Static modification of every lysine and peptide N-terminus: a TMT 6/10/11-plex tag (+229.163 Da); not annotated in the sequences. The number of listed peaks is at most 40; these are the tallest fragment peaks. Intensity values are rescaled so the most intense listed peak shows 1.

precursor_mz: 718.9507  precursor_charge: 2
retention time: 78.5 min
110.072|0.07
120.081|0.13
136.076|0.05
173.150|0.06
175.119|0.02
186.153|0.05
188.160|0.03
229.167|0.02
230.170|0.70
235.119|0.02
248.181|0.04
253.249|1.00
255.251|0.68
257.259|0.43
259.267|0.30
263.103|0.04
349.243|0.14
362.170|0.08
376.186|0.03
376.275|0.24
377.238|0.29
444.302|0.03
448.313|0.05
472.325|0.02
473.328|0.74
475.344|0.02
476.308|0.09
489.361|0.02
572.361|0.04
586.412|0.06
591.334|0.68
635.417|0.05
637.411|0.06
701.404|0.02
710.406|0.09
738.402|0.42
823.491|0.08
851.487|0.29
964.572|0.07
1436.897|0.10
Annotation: 473.328: y2 | 230.170: cleaved tag | 591.334: b3 | 738.402: b4 | 377.238: b1 | 851.487: b5 | 376.275: y1 | 349.243: a1 | 120.081: imm F | 1436.897: precursor | 710.406: a4 | 476.308: b2 | 823.491: a5 | 362.170: int(VDF) | 964.572: b6 | 586.412: y3 | 448.313: a2 | 263.103: int(DF) | 376.186: int(DFI)
Match: FVDFIIPK (confidence 0.99)
Formula: C66[13C]8H115N11[15N]2O15; Theoretical neutral mass: 1435.8845 Da; Bond coverage: 7 of 7; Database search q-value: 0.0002; Order not shown by the fragments: none

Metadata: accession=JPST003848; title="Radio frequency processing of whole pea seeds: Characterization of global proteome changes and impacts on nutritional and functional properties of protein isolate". The sample originates from Lathyrus oleraceus subsp. oleraceus. Experimental condition: material: seed protein isolate. Digestion protease: trypsin. The instrument was Q Exactive.